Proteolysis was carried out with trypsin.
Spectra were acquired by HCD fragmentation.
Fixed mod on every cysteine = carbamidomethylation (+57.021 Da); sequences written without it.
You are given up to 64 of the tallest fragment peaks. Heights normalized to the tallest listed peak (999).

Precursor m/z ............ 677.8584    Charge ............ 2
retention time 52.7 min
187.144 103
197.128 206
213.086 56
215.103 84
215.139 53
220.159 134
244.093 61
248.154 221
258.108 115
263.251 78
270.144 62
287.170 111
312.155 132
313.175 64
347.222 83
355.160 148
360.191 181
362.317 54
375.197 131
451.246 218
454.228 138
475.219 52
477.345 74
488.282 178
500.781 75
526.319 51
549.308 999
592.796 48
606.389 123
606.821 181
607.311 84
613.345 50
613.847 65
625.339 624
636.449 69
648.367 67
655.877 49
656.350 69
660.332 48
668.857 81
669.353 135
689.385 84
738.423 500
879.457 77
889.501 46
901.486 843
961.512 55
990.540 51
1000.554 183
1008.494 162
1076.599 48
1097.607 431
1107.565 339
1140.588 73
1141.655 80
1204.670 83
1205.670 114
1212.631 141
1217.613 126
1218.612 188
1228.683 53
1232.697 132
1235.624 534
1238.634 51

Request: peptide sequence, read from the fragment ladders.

For precursor m/z 677.8584 and charge 2+: neutral mass 1353.702 Da.

For the y series, read from the C-terminus and start from water plus a proton (19.018):
y? 375.197: +356.179 = a stretch of undetermined residues
y? 488.282: +113.085 = L/I
y? 625.339: +137.057 = H
y? 738.423: +113.084 = L/I
y? 901.486: +163.063 = Y
y? 1000.554: +99.068 = V
y? 1097.607: +97.053 = P
y? 1212.631: +115.024 = D
From the final y ion to the whole peptide (MH+): 142.08 = tentatively A + A

b series, read from the N-terminus, beginning at a proton (1.007):
b2 258.108: +257.101 = a gap (could be A + W, or C(+57.02) + P, or E + Q, in either order)
b3 355.160: +97.052 = P
b4 454.228: +99.068 = V

Together the steps give [142.08 Da]DPVYLHL[356.179 Da], with each open stretch written as its mass. Read L as L or I.

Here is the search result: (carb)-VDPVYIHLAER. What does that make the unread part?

142.08 = (carb)-V (calculated 142.074)
356.179 = AER (calculated 356.181)
Its calculated mass is 1353.704 Da, and the precursor gives 1353.702.

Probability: 0.99
Fragment ions: 549.308 is y9++; 901.486 is y7; 625.339 is y5; 738.423 is y6; 1097.607 is y9; 451.246 is y7++; 197.128 is internal PV; 1000.554 is y8; 606.821 is y10++; 360.191 is internal PVY; 488.282 is y4; 355.160 is b3; 1212.631 is y10; 454.228 is b4; 312.155 is internal DPV; 375.197 is y3; 258.108 is b2; 668.857 is parent-H2O++; 500.781 is y8++; 313.175 is y5++; 213.086 is internal DP; 475.219 is internal DPVY